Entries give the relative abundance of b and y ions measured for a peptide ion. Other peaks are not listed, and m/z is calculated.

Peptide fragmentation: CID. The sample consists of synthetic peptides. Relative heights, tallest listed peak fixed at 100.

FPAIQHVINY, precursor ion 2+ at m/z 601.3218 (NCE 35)
-----
182.081; 4 y1
245.128; 7 b2
296.124; 43 y2
316.166; 7 b3
347.687; 3 b6²⁺
397.221; 10 b7²⁺
409.208; 12 y3
429.250; 5 b4
453.763; 20 b8²⁺
479.261; 2 y8²⁺
508.277; 3 y4
510.785; 90 b9²⁺
527.788; 29 y9²⁺
557.308; 9 b5
645.336; 10 y5
694.367; 16 b6
773.394; 8 y6
793.436; 44 b7
886.478; 7 y7
906.520; 100 b8
957.515; 15 y8
1020.562; 8 b9
1054.568; 3 y9
-----

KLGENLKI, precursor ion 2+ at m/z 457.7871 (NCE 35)
-----
132.102; 3 y1
242.186; 13 b2
260.197; 15 y2
299.208; 2 b3
308.687; 1 y5²⁺
373.281; 3 y3
392.240; 37 b7²⁺
393.740; 2 y7²⁺
428.250; 10 b4
487.324; 7 y4
542.293; 9 b5
616.366; 2 y5
655.377; 100 b6
673.388; 49 y6
783.472; 36 b7
786.472; 60 y7
-----

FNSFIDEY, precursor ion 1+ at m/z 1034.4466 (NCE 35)
-----
349.151; 8 b3
426.151; 3 y3
496.219; 7 b4
539.235; 11 y4
609.303; 33 b5
686.303; 12 y5
724.330; 34 b6
773.335; 20 y6
853.373; 100 b7
887.378; 3 y7
-----

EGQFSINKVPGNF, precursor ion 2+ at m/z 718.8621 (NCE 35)
-----
280.129; 3 y2
434.203; 79 y4
533.272; 3 y5
625.830; 2 y11²⁺
636.323; 10 b12²⁺
661.367; 3 y6
662.314; 3 b6
775.410; 7 y7
776.357; 3 b7
888.494; 3 y8
904.452; 6 b8
975.526; 4 y9
1003.521; 100 b9
1122.594; 2 y10
-----

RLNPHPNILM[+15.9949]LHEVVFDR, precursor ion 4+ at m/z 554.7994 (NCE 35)
-----
175.119; 3 y1
309.677; 6 b5²⁺
384.235; 6 b3
415.225; 4 b7²⁺
437.214; 5 y3
451.230; 6 y7²⁺
471.767; 4 b8²⁺
481.288; 5 b4
484.935; 16 b12³⁺
507.772; 2 y8²⁺
527.949; 23 b13³⁺
528.309; 25 b9²⁺
533.617; 100 y13³⁺
536.283; 20 y4
560.972; 6 b14³⁺
581.290; 3 y9²⁺
593.994; 8 b15³⁺
601.827; 11 b10²⁺
618.347; 48 b5
635.351; 14 y5
637.832; 6 y10²⁺
643.017; 2 b16³⁺
649.668; 2 y16³⁺
658.369; 9 b11²⁺
681.359; 20 b17³⁺
687.363; 2 y17³⁺
694.374; 11 y11²⁺
715.400; 1 b6
726.898; 4 b12²⁺
751.395; 7 y12²⁺
764.394; 14 y6
791.420; 4 b13²⁺
799.922; 28 y13²⁺
840.954; 1 b14²⁺
901.453; 3 y7
-----

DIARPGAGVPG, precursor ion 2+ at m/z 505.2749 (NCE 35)
-----
173.092; 33 y2
229.118; 2 b2
391.219; 1 y9²⁺
419.233; 8 b9²⁺
447.761; 2 y10²⁺
456.257; 9 b4
457.241; 2 y6
467.759; 5 b10²⁺
554.293; 6 y7
710.394; 2 y8
781.432; 5 y9
837.458; 100 b9
-----

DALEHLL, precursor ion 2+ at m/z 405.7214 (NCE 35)
-----
132.102; 5 y1
187.071; 46 b2
245.186; 3 y2
300.155; 26 b3
312.689; 19 y5²⁺
340.174; 5 b6²⁺
348.208; 4 y6²⁺
382.245; 16 y3
429.198; 4 b4
511.287; 75 y4
566.257; 3 b5
624.372; 100 y5
679.341; 10 b6
-----

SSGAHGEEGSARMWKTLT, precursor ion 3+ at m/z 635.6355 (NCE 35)
-----
232.093; 2 b3
233.150; 3 y2
303.130; 3 b4
334.197; 2 y3
440.189; 11 b5
462.292; 2 y4
485.697; 2 b11²⁺
497.210; 4 b6
503.779; 1 y8²⁺
547.295; 6 y9²⁺
563.747; 12 b12²⁺
575.805; 16 y10²⁺
626.253; 9 b7
629.267; 6 b13²⁺
640.327; 2 y11²⁺
704.848; 6 y12²⁺
722.307; 39 b14²⁺
733.359; 48 y13²⁺
755.295; 13 b8
779.412; 3 y6
786.355; 100 b15²⁺
801.888; 43 y14²⁺
812.317; 3 b9
836.878; 11 b16²⁺
837.407; 13 y15²⁺
865.918; 11 y16²⁺
893.420; 9 b17²⁺
899.349; 1 b10
-----

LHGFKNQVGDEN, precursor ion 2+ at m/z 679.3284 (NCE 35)
-----
251.150; 20 b2
262.103; 3 y2
308.172; 1 b3
434.152; 5 y4
455.240; 5 b4
533.220; 8 y5
548.780; 8 b10²⁺
583.335; 3 b5
613.302; 30 b11²⁺
622.786; 37 y11²⁺
661.279; 100 y6
697.378; 12 b6
775.322; 6 y7
825.437; 4 b7
903.417; 2 y8
924.505; 25 b8
981.526; 4 b9
1050.485; 5 y9
1096.553; 5 b10
1107.506; 40 y10
1225.596; 3 b11
1244.565; 1 y11
-----

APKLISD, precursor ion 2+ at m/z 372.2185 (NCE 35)
-----
134.045; 18 y1
169.097; 7 b2
221.077; 43 y2
297.192; 8 b3
305.700; 13 b6²⁺
334.161; 8 y3
336.700; 100 y6²⁺
410.276; 5 b4
447.245; 2 y4
523.360; 56 b5
575.340; 30 y5
610.392; 36 b6
672.393; 12 y6
-----

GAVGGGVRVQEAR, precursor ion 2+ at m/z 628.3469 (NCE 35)
-----
228.134; 6 b3
246.156; 52 y2
285.156; 2 b4
342.177; 18 b5
375.199; 6 y3
379.717; 2 y6²⁺
399.199; 4 b6
429.251; 5 y7²⁺
441.251; 3 b10²⁺
457.762; 5 y8²⁺
486.273; 10 y9²⁺
498.267; 7 b7
503.257; 15 y4
505.773; 3 b11²⁺
514.783; 8 y10²⁺
541.291; 5 b12²⁺
564.318; 11 y11²⁺
599.836; 2 y12²⁺
602.326; 28 y5
654.368; 15 b8
753.437; 8 b9
881.495; 15 b10
971.538; 1 y9
1010.538; 100 b11
1028.560; 2 y10
1081.575; 45 b12
1127.628; 2 y11
-----

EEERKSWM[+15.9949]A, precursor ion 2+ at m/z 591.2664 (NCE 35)
-----
237.090; 15 y2
388.135; 4 b3
397.703; 15 y6²⁺
423.170; 12 y3
462.224; 100 y7²⁺
473.225; 8 b7²⁺
510.202; 4 y4
526.745; 38 y8²⁺
544.236; 8 b4
546.743; 42 b8²⁺
638.297; 8 y5
672.331; 23 b5
759.363; 12 b6
794.398; 19 y6
945.442; 19 b7
-----

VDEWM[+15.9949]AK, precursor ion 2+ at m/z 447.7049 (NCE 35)
-----
147.113; 1 y1
215.103; 38 b2
218.150; 3 y2
340.657; 2 y5²⁺
344.145; 11 b3
365.185; 10 y3
398.171; 2 y6²⁺
530.225; 3 b4
551.265; 32 y4
677.260; 3 b5
680.307; 100 y5
748.297; 3 b6
795.334; 36 y6
-----

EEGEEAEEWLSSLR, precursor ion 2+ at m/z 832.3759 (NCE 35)
-----
259.092; 6 b2
288.203; 6 y2
316.114; 10 b3
375.235; 29 y3
445.157; 8 b4
445.740; 4 y7²⁺
462.267; 100 y4
510.261; 4 y8²⁺
545.780; 3 y9²⁺
574.199; 12 b5
575.351; 64 y5
610.301; 3 y10²⁺
645.236; 17 b6
674.823; 3 y11²⁺
703.333; 14 y12²⁺
761.430; 78 y6
767.855; 10 y13²⁺
774.279; 19 b7
890.473; 67 y7
903.321; 21 b8
1019.516; 61 y8
1089.401; 19 b9
1090.553; 67 y9
1202.485; 43 b10
1219.595; 26 y10
1289.517; 15 b11
1348.638; 7 y11
1376.549; 1 b12
1405.659; 15 y12
1489.633; 7 b13
1534.702; 3 y13
-----